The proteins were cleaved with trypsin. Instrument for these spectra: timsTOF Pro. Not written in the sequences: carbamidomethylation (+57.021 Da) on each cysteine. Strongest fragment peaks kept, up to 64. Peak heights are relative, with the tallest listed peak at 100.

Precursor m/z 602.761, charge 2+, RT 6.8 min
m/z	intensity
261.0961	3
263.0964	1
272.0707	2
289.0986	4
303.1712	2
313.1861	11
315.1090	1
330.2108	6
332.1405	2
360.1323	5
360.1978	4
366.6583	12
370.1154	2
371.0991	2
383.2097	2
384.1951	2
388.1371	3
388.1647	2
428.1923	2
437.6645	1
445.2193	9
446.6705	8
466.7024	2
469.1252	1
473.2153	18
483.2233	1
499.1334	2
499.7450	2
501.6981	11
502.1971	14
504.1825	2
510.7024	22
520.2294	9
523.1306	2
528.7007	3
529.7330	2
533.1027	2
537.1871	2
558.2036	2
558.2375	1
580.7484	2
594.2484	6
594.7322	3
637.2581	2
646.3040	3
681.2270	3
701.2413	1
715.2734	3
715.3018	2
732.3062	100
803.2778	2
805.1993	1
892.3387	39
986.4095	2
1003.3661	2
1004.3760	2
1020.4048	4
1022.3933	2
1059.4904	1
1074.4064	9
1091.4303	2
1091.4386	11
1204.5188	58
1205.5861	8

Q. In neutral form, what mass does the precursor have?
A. 1203.507 Da. Working: subtract the proton mass 1.00728 from the m/z, then multiply by 2.

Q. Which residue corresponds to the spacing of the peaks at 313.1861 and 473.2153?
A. Spacing 160.0292 -> cysteine (C) with carbamidomethylation, residue mass 160.0306.

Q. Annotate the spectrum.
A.
289.0986  internal QC
313.1861  b3
360.1323  internal AQC
360.1978  y3
366.6583  y6++
437.6645  y7-H2O++
445.2193  a4
446.6705  y7++
473.2153  b4
501.6981  y8-H2O++
502.1971  y8-H2O++ M+1
510.7024  y8++
520.2294  y4
594.2484  precursor-NH3++
715.2734  y6-NH3
732.3062  y6
892.3387  y7
1003.3661  y8-NH3
1004.3760  y8-NH3 M+1
1020.4048  y8
1074.4064  y9-NH3
1091.4386  y9
1204.5188  precursor

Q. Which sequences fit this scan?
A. LAQCPDCQGR
Estimated probability: 99%